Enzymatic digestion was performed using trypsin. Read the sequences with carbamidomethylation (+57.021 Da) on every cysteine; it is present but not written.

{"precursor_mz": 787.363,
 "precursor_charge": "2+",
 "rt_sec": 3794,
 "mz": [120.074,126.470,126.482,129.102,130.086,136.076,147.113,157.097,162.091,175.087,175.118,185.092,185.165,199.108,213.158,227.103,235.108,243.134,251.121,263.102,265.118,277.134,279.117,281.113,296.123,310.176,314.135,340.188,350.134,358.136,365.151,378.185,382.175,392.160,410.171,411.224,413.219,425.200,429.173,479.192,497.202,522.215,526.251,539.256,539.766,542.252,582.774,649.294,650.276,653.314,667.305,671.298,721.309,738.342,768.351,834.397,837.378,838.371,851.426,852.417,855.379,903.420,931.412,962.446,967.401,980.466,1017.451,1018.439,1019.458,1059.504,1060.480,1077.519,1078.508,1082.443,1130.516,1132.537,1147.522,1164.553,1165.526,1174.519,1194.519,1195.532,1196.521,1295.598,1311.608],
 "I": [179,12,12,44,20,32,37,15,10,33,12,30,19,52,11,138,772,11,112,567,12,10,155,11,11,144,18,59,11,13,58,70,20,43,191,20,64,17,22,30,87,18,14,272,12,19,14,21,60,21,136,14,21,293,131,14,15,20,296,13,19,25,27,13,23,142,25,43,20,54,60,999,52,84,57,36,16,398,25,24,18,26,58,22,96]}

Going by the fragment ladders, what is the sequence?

Neutral precursor mass: 1572.711 Da, from m/z 787.363 at charge 2+.

y series, read from the C-terminus, beginning at water plus a proton (19.018):
y1 147.113: +128.095 = K
y2 310.176: +163.063 = Y
y3 425.200: +115.024 = D
y5 667.305: +242.105 = a gap, perhaps N + Q
y6 738.342: +71.037 = A
y7 851.426: +113.084 = L/I
y8 980.466: +129.040 = E
y9 1077.519: +97.053 = P
y10 1164.553: +87.034 = S
Mass difference, last y ion to MH+: 409.17 = an unassigned stretch

The b ions, taken from the N-terminus, build up from a proton (1.007):
b2 263.102: +262.095 = a gap, perhaps D + F, or M + M
b3 410.171: +147.069 = F
b4 497.202: +87.031 = S

Putting the steps together: (262.095 Da)FSPELA(242.105 Da)DYK. This is not a full sequence. L is written for L/I.

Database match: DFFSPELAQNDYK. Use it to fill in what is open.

DF accounts for the 262.095 gap (calc. 262.095).
QN accounts for the 242.105 gap (calc. 242.102).
Its calculated mass is 1572.710 Da, and the precursor gives 1572.711.

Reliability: very strong
Fragment assignments: {"147.113": "y1 +K", "310.176": "y2 +Y", "425.200": "y3 +D", "667.305": "y5 +QN", "738.342": "y6 +A", "851.426": "y7 +L", "980.466": "y8 +E", "1077.519": "y9 +P", "1164.553": "y10 +S", "582.774": "y10^2", "263.102": "b2 +DF", "410.171": "b3 +F", "497.202": "b4 +S", "129.102": "y1-H2O", "130.086": "y1-NH3", "522.215": "y4-NH3", "649.294": "y5-H2O", "650.276": "y5-NH3", "721.309": "y6-NH3", "834.397": "y7-NH3", "1059.504": "y9-H2O", "1147.522": "y10-NH3", "392.160": "b3-H2O", "479.192": "b4-H2O", "235.108": "a2", "382.175": "a3", "157.097": "internal-SP-CO", "185.092": "internal-SP", "199.108": "internal-PE-CO", "227.103": "internal-PE", "243.134": "internal-EL", "296.123": "internal-SPE-H2O", "314.135": "internal-SPE", "340.188": "internal-PEL", "358.136": "internal-QND", "411.224": "internal-PELA", "429.173": "internal-AQND", "136.076": "imm(Y)"}